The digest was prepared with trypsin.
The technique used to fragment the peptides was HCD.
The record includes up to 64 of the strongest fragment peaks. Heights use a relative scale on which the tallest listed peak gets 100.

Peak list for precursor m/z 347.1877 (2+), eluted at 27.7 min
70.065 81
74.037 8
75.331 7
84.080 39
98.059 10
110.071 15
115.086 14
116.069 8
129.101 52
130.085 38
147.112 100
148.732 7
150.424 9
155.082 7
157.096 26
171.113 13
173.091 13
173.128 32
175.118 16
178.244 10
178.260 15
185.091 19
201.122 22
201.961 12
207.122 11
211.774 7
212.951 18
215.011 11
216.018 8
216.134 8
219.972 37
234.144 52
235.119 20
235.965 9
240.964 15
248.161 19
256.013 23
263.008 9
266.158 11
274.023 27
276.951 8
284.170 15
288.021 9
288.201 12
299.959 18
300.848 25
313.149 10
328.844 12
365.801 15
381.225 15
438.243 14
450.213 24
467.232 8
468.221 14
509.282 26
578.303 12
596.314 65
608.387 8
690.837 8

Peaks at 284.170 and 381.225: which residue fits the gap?
That is a gap of 97.055, so it matches proline (P) (residue mass 97.053).

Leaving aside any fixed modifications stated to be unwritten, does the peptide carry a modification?
None to report.

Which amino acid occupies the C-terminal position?
Lysine, written K.

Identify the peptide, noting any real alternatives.
1. PSAGPHK, 99%

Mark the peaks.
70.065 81 imm. P
74.037 8 ?
75.331 7 ?
84.080 39 imm. K-NH3
98.059 10 ?
110.071 15 imm. H
115.086 14 ?
116.069 8 ?
129.101 52 y(1)-H2O+
130.085 38 y(1)-NH3+
147.112 100 y(1)+
148.732 7 ?
150.424 9 ?
155.082 7 ?
157.096 26 a(2)+
171.113 13 ?
173.091 13 ?
173.128 32 ?
175.118 16 ?
178.244 10 ?
178.260 15 ?
185.091 19 b(2)+
201.122 22 ?
201.961 12 ?
207.122 11 ?
211.774 7 ?
212.951 18 ?
215.011 11 ?
216.018 8 ?
216.134 8 ?
219.972 37 ?
234.144 52 ?
235.119 20 ?
235.965 9 ?
240.964 15 ?
248.161 19 ?
256.013 23 ?
263.008 9 ?
266.158 11 y(2)-H2O+
274.023 27 ?
276.951 8 ?
284.170 15 y(2)+
288.021 9 ?
288.201 12 ?
299.959 18 ?
300.848 25 ?
313.149 10 b(4)+
328.844 12 ?
365.801 15 ?
381.225 15 y(3)+
438.243 14 y(4)+
450.213 24 ?
467.232 8 ?
468.221 14 ?
509.282 26 y(5)+
578.303 12 y(6)-H2O+
596.314 65 y(6)+
608.387 8 ?
690.837 8 ?

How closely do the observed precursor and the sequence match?
m/z calculated: 347.1876. Resulting error: +0.4 ppm.